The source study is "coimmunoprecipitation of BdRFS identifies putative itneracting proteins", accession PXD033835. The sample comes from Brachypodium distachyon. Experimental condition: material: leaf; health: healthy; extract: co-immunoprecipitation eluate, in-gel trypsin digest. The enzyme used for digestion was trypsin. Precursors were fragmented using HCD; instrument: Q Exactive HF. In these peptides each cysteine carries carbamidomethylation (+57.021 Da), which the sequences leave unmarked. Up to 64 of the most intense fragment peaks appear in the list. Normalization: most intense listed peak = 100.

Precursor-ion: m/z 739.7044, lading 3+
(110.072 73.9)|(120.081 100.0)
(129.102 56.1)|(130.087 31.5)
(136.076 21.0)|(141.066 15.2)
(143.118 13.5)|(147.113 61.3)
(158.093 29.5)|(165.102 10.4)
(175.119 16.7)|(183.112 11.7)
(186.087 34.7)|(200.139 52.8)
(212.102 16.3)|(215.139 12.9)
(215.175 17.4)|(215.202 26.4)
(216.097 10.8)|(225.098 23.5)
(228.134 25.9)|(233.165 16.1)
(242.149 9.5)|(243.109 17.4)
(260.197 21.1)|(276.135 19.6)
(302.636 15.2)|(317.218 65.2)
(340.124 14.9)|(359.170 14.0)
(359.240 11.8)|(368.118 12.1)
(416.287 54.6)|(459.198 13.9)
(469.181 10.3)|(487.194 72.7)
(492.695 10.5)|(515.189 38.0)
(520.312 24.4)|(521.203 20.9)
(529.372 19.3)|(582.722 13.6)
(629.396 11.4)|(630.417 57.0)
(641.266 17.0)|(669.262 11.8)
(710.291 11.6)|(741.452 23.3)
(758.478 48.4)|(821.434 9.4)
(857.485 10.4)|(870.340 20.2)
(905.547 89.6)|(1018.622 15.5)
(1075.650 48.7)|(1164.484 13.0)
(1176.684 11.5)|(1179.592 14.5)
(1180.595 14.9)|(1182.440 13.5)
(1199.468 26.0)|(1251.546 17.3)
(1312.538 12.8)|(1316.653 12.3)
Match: HSDFPGS(fo)NNGTGLFQTIVGLK (confidence 85%); none of these (confidence 15%)
Modifications: formylation on S7
Precursor mass error: +2.3 ppm
Bonds covered: 17 of 20
Observed mass: 2216.091 Da
Residues whose order the peaks leave open: H1-S2, P5-G6, S7-N8
Marked peaks: 110.072 -> imm. H, 120.081 -> imm. F, 129.102 -> y1-H2O, 130.087 -> y1-NH3, 147.113 -> y1, 215.139 -> TI internal, 216.097 -> GTG internal, 225.098 -> b2, 260.197 -> y2, 276.135 -> FQ internal, 317.218 -> y3, 340.124 -> b3, 416.287 -> y4, 459.198 -> a4, 469.181 -> b4-H2O, 487.194 -> b4, 492.695 -> b9++, 521.203 -> b10++, 529.372 -> y5, 630.417 -> y6, 641.266 -> b6, 741.452 -> y7-NH3, 758.478 -> y7, 870.340 -> b8, 905.547 -> y8, 1018.622 -> y9, 1075.650 -> y10, 1176.684 -> y11, 1182.440 -> b12-NH3, 1199.468 -> b12